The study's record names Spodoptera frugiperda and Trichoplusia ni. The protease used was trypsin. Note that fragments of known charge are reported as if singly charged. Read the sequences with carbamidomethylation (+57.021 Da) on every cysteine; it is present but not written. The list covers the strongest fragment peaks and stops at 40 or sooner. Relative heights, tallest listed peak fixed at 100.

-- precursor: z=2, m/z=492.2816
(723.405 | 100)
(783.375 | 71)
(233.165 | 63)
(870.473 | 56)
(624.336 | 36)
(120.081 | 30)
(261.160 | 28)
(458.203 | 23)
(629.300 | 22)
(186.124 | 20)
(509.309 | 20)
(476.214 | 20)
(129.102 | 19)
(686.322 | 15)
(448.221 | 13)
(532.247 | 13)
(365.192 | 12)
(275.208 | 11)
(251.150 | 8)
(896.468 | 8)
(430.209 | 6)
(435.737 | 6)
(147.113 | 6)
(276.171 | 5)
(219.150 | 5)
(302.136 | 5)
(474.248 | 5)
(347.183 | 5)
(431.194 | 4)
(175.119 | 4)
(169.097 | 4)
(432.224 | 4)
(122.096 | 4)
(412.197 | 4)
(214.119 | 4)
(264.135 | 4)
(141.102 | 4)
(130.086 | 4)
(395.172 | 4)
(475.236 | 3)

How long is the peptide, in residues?
Residue count: 8.

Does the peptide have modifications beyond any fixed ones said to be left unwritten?
The answer is no.

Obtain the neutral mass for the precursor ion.
Evaluating 2 × (m/z − 1.00728) gives 982.549 Da.

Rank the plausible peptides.
LFVDSFKK (confidence 0.99)

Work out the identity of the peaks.
723.405 y6, 233.165 a2, 870.473 y7, 624.336 y5, 120.081 immonium F, 261.160 b2, 509.309 y4, 129.102 y1-H2O, 275.208 y2, 435.737 y7 2+, 147.113 y1, 276.171 internal FK, 302.136 internal VDS, 130.086 y1-NH3

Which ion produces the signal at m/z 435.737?
The peak at m/z 435.737 is assigned to y7 2+, which represents the last 7 residues (FVDSFKK), charge 2+.

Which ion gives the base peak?
What appears at m/z 723.405 is y6, namely the last 6 residues (VDSFKK), charge 1+.

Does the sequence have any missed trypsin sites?
1, C-terminal to K7.

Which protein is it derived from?
Cysteine-rich with EGF-like domain protein 2 isoform X1 (LOC118262506, A0A9R0CUJ0, Spodoptera frugiperda), residues 49 to 56; number of other genes with the same peptide: 2.